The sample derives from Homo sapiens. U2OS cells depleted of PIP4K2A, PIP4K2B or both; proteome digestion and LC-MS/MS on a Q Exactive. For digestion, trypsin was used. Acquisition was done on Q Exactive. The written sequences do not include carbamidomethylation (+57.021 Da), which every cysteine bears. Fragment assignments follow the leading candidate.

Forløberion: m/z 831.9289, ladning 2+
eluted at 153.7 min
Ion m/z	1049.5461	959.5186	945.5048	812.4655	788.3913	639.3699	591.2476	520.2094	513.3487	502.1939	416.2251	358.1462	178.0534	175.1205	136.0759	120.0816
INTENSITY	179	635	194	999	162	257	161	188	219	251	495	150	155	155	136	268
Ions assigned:
ion	m/z
y1	175.1205
y4	416.2251
y8	812.4655
y9	959.5186
b5	520.2094
b6	591.2476
b3-H2O	358.1462
b5-H2O	502.1939
F immonium	120.0816
Top candidate: (ac)-MTTSGALFPSLVPGSR (strong)
Modified residues: acetylation on the N-terminus
Elemental formula: C73H119N19O23S
Precursor error: -0.9 ppm
Share of listed intensity explained: 72%
Bonds covered: 6 of 15
From protein: Proteasomal ubiquitin receptor ADRM1 (ADRM1, Q16186)
Species: Homo sapiens
Precursor neutral mass: 1661.843 Da
Stretches of unproven order: M1-G5, P9-V12, P13-S15